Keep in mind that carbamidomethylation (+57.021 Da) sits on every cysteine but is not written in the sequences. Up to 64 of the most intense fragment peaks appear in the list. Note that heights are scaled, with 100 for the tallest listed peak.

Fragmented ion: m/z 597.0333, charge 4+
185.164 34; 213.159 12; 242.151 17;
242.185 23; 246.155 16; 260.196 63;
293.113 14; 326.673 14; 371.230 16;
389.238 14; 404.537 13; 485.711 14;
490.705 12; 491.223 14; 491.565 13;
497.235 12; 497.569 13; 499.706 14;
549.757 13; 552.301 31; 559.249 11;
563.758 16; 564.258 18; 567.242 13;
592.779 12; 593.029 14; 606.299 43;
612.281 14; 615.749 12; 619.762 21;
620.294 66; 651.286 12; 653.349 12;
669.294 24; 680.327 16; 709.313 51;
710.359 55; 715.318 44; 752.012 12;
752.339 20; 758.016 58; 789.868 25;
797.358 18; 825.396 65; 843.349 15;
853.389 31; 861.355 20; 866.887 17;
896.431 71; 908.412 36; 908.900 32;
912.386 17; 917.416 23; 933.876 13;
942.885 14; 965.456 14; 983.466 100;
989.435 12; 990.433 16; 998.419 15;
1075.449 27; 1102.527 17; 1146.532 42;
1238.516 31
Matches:
1. LKEN(deam)GHFQFHYSADGTYELK | very likely
Molecular formula: C109H153N27O34
Theoretical neutral mass: 2384.1073 Da
Share of listed intensity explained: 62%
Bonds covered: 14 of 19
Protein: Titin (Ttn, A2ASS6)
Protein positions: 34547-34566
Taxon: Mus musculus
Precursor neutral mass: 2384.104 Da
Fragment assignments:
185.164 34 ?; 213.159 12 ?; 242.151 17 ?;
242.185 23 b(2); 246.155 16 ?; 260.196 63 y(2);
293.113 14 int. YE; 326.673 14 ?; 371.230 16 b(3);
389.238 14 y(3); 404.537 13 ?; 485.711 14 ?;
490.705 12 ?; 491.223 14 ?; 491.565 13 ?;
497.235 12 b(12) 3+; 497.569 13 b(12) 3+ M+1; 499.706 14 ?;
549.757 13 ?; 552.301 31 y(4); 559.249 11 b(14) 3+;
563.758 16 ?; 564.258 18 ?; 567.242 13 ?;
592.779 12 prec-NH3 4+; 593.029 14 prec-NH3 4+ M+1; 606.299 43 ?;
612.281 14 ?; 615.749 12 ?; 619.762 21 ?;
620.294 66 b(10) 2+; 651.286 12 ?; 653.349 12 y(5);
669.294 24 ?; 680.327 16 b(6); 709.313 51 b(18) 3+;
710.359 55 y(6); 715.318 44 y(18) 3+; 752.012 12 ?;
752.339 20 ?; 758.016 58 y(19) 3+; 789.868 25 ?;
797.358 18 ?; 825.396 65 y(7); 843.349 15 ?;
853.389 31 y(14) 2+; 861.355 20 ?; 866.887 17 b(15) 2+;
896.431 71 y(8); 908.412 36 b(16)-H2O 2+; 908.900 32 b(16)-NH3 2+;
912.386 17 ?; 917.416 23 b(16) 2+; 933.876 13 ?;
942.885 14 ?; 965.456 14 y(9)-H2O; 983.466 100 y(9);
989.435 12 ?; 990.433 16 b(17)-NH3 2+; 998.419 15 ?;
1075.449 27 ?; 1102.527 17 b(9); 1146.532 42 y(10);
1238.516 31 ?

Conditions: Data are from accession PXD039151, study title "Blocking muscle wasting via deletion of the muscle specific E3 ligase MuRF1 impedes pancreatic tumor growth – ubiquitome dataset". The material is from Mus musculus. The peptides result from digestion with trypsin. The fragmentation method was HCD, and the measurements were made on Orbitrap Fusion Lumos.